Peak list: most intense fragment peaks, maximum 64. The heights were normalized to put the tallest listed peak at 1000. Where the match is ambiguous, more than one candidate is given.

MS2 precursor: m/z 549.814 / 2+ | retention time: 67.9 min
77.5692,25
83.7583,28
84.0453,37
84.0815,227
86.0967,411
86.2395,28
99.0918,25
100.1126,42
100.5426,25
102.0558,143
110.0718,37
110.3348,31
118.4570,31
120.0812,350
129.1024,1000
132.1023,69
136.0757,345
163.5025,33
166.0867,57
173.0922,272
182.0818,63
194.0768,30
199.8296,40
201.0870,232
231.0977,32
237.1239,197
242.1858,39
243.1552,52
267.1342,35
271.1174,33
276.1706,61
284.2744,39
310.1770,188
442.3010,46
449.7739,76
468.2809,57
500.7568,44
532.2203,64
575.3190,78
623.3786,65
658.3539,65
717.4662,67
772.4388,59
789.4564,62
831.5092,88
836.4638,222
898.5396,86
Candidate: AEFKVTIKY
Posterior probability: 0.99
Modified residues: none
Theoretical neutral mass: 1097.6121 Da
Bond coverage: 5 of 8
Order not shown by the fragments: A1-E2, F3-K4, T6-I7
Matched peaks: 84.05 = Imm-E-H2O; 84.08 = Imm-K-NH3; 86.10 = Imm-L/I; 102.06 = Imm-E; 120.08 = Imm-F; 136.08 = Imm-Y; 173.09 = a_2; 182.08 = y_1; 201.09 = b_2; 242.19 = internal IK; 276.17 = internal FK; 310.18 = y_2; 442.30 = internal KVTI; 449.77 = y_7^2; 575.32 = b_5; 623.38 = y_5; 658.35 = b_6-H2O; 789.46 = b_7; 898.54 = y_7

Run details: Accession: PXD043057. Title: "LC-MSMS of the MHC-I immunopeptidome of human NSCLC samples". The biological material was derived from Homo sapiens. The peptides were measured without protease digestion. Instrument used: orbitrap.